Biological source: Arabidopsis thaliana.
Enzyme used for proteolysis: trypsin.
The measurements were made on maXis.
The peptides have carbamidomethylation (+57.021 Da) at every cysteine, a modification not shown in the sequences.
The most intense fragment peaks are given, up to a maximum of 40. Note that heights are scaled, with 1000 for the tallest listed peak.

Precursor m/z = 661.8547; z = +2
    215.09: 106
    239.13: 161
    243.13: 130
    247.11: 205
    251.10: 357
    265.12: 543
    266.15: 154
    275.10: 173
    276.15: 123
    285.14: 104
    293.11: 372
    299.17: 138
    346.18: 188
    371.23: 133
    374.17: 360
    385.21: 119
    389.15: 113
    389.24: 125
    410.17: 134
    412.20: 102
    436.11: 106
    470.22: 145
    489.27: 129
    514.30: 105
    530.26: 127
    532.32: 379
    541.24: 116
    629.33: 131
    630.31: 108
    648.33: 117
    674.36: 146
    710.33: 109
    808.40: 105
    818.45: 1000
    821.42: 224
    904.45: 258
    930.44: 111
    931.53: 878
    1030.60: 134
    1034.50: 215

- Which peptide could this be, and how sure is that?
  EYVLGLQMELK
ID confidence: confident

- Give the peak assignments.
  389.24: y3+, 648.33: y5+, 818.45: y7+, 931.53: y8+, 1030.60: y9+, 293.11: b2+, 371.23: y3-H2O+, 275.10: b2-H2O+, 374.17: b3-H2O+, 265.12: a2+, 243.13: internal-EL, 299.17: internal-GLQ, 389.15: internal-QME